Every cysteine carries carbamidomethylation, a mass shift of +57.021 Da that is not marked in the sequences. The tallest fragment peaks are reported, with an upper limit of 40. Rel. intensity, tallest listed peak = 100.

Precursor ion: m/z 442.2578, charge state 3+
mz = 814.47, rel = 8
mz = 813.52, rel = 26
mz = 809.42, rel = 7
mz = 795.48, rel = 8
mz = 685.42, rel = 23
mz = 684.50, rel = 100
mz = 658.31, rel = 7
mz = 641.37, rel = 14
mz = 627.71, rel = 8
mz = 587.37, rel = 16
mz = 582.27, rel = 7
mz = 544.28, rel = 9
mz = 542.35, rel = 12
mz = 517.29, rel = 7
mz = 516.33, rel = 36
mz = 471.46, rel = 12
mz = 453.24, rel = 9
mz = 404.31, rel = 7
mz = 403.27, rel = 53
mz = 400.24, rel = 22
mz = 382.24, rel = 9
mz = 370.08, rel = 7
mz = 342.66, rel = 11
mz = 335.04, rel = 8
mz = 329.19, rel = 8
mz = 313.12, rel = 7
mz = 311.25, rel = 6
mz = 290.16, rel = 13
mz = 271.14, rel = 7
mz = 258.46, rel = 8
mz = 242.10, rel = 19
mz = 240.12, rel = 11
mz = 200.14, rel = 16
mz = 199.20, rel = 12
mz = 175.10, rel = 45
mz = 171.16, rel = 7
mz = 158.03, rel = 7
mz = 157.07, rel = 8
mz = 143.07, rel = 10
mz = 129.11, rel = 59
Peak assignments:
- 684.50: y6
- 129.11: b2
- 403.27: y3
- 175.10: y1
- 516.33: y4
- 813.52: y7
- 685.42: y6 M+1
- 242.10: b3
- 587.37: y5
- 641.37: b7
- 290.16: y2
- 542.35: y10^2+
- 471.46: y8^2+
- 342.66: y6^2+
- 453.24: b10-NH3^2+ or b10-H2O^2+
- 157.07: y1-H2O or b4^2+
- 814.47: y7 M+1
- 795.48: y7-H2O
- 517.29: y4 M+1
- 404.31: y3 M+1
- 809.42: b9
- 313.12: b4
Candidate: AGLAAKEPAILDR
Reliability: near certain
Calculated monoisotopic mass: 1323.7510 Da; Error: +0.4 ppm; Explained intensity: 75%; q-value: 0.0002

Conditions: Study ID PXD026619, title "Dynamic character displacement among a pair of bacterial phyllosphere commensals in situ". Organisms in this study: Rhizobium sp. Leaf68 and Sphingomonas sp. Leaf257. The protease used was trypsin. Peptides were fragmented with HCD and the spectra were recorded on Orbitrap Fusion. Fragment m/z values are accurate only to about 0.5.